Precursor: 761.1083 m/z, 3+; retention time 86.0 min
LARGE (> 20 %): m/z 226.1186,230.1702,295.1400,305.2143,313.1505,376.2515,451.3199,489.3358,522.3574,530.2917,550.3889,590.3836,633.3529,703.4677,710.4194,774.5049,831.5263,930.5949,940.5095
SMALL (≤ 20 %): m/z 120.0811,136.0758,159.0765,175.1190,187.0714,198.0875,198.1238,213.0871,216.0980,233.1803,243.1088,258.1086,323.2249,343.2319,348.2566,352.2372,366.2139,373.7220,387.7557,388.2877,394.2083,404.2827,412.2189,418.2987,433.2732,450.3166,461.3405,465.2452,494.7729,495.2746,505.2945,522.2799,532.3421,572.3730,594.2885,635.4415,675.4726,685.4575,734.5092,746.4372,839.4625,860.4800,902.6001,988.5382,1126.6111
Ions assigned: 451.32 = y1 | 550.39 = y2 | 710.42 = y3 | 839.46 = y4 | 940.51 = y5 | 1126.61 = y7 | 376.25 = b1 | 489.34 = b2 | 590.38 = b3 | 703.47 = b4 | 774.50 = b5 | 831.53 = b6 | 930.59 = b7 | 572.37 = b3-H2O | 685.46 = b4-H2O | 348.26 = a1 | 461.34 = a2 | 675.47 = a4 | 902.60 = a7 | 198.09 = internal QS-H2O | 198.12 = internal PQ-CO | 216.10 = internal QS | 226.12 = internal PQ | 295.14 = internal PQS-H2O | 313.15 = internal PQS | 412.22 = internal VPQS | 305.21 = whole tag
Best hit: [+304.2071]-AITIAGVPQSVTEC[+57.0215]VK[+304.2071]
Est. probability: 99%
Other candidates: none
PTMs: a TMTpro tag on the N-terminus, carbamidomethylation on C14 and a TMTpro tag on K16
Calculated monoisotopic mass: 2280.3008 Da
Precursor mass error: +1.0 ppm
Intensity explained: 65%
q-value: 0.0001
Source protein: Poly(rC) binding protein 1 (Pcbp1, A0A8I6AH91)
Position in protein: 145-160
Species: Rattus norvegicus
Neutral mass: 2280.303 Da
Residues whose order the peaks leave open: P8-Q9, S10-V11

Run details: The sample was obtained from Rattus norvegicus. Sample conditions: strain: Wistar (RjHan:WI), male; material: liver; fraction: 2. Digestion enzyme: trypsin. Instrument: Q Exactive HF, HCD.